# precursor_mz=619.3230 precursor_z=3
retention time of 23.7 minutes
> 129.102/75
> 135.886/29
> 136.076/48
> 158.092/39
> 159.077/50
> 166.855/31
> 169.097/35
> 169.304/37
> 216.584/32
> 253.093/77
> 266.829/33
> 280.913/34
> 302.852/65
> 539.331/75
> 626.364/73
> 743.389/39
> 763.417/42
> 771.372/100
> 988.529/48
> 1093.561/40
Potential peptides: {"NAETRAQPPQHSPVAPR": 0.90}
Modifications: none
Monoisotopic mass: 1854.9449 Da
Error: +1.2 ppm
Explained intensity: 38%
Measured neutral mass: 1854.947 Da
Cleavage: one end was not made by the enzyme
Residues the ladder does not order: N1-Q7, P9-Q10, P13-R17
Assigned peaks: y5 539.331, y6 626.364, y7 763.417, y9 988.529, b7 771.372, a2 158.092

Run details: Recorded for this sample: material: conidial surface peptides (trypsin shaving); medium: potato dextrose agar. Cleaved with trypsin. Data acquired on Q Exactive HF.